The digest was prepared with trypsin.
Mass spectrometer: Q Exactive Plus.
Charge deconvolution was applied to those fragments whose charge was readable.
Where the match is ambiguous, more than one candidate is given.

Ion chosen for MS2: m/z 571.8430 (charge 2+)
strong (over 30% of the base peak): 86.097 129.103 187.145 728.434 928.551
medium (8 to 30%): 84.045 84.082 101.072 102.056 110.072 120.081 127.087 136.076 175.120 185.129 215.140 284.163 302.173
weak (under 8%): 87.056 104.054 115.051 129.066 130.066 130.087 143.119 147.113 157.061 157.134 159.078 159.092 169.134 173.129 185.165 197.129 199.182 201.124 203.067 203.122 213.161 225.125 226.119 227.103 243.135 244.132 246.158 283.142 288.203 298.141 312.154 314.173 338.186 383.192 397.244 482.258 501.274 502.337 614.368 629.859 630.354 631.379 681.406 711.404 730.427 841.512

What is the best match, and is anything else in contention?
TLSLPELTLR
Confidence in the match: firm
Could also be: n/a

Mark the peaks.
84.045: immonium E-H2O
86.097: immonium L/I
102.056: immonium E
173.129: int(LS-CO)
175.120: y1
187.145: a2
197.129: b2-H2O
201.124: int(LS)
215.140: b2
225.125: int(EL-H2O)
227.103: int(PE)
243.135: int(EL)
284.163: b3-H2O
288.203: y2
302.173: b3
397.244: b4-H2O
502.337: y4
631.379: y5
711.404: y6-NH3
728.434: y6
841.512: y7
928.551: y8

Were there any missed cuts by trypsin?
None were missed.